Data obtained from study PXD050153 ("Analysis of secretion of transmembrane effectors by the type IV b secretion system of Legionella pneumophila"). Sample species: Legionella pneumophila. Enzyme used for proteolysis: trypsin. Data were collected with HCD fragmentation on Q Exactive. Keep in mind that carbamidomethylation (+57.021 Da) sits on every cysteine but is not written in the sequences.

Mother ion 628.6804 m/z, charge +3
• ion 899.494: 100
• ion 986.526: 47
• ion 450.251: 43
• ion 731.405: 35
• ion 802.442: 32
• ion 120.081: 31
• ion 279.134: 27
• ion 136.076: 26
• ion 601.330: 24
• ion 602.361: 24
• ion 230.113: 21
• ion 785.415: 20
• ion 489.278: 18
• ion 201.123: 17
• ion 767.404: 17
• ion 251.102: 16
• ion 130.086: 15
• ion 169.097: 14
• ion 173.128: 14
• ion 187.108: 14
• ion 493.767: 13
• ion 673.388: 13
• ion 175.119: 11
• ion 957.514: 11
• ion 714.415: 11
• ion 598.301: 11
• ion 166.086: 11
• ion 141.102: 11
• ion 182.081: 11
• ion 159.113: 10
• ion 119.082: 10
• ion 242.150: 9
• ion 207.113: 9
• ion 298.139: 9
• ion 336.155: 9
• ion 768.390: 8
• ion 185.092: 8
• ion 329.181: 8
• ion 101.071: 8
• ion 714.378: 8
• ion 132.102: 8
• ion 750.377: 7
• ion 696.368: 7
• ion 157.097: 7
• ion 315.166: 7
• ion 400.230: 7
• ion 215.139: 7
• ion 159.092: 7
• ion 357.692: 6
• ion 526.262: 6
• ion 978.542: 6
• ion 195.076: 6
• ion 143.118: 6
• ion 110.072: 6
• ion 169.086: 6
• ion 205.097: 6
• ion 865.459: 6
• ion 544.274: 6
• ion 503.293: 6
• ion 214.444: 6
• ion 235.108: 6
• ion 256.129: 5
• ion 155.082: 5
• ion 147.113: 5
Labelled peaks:
175.119 y1
489.278 y4
602.361 y5
731.405 y6
802.442 y7
899.494 y8
450.251 y8²⁺
986.526 y9
493.767 y9²⁺
230.113 b2
544.274 b5
714.378 b7
785.415 b8
357.692 y6-NH3²⁺
526.262 b5-H2O
696.368 b7-H2O
767.404 b8-H2O
768.390 b8-NH3
141.102 int(PA-CO)
157.097 int(SP-CO)
169.097 int(PA)
173.128 int(SI-CO)
185.092 int(SP)
201.123 int(SI)
242.150 int(LGA)
256.129 int(SPA)
298.139 int(PAE)
315.166 int(NSI)
329.181 int(GAIS)
101.071 immonium Q
Top hit: TQNSILGAISPAELNSIR [99%]
Calculated monoisotopic mass: 1883.0112 Da; Precursor mass error: +4.3 ppm; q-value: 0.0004; From protein: Protein translocase subunit SecD (secD, A0A128WSD9); Neutral mass: 1883.019 Da